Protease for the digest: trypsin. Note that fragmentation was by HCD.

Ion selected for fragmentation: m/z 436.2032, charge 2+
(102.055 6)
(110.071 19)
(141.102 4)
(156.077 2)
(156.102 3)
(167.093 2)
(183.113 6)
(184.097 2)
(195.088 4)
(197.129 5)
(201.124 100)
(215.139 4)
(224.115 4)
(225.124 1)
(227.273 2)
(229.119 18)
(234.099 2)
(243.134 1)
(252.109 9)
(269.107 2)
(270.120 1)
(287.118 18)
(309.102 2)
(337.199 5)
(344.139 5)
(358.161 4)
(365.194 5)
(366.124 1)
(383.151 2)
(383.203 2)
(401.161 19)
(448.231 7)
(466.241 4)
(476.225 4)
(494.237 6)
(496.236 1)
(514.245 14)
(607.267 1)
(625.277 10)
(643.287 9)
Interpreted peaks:
287.118 y2 +HM
344.139 y3 +G
401.161 y4 +G
514.245 y5 +L
643.287 y6 +E
229.119 b2 +DL
358.161 b3 +E
269.107 y2-H2O
383.151 y4-H2O
625.277 y6-H2O
201.124 a2
167.093 int. GH-CO
195.088 int. GH
215.139 int. LE-CO
225.124 int. LE-H2O
243.134 int. LE
252.109 int. GGH
365.194 int. LGGH
102.055 immonium E
110.071 immonium H
Sequence: DLELGGHM (99%)
Modified residues: none
Formula: C36H58N10O13S
Cleavages seen: 5 of 7
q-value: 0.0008
Precursor neutral mass: 870.392 Da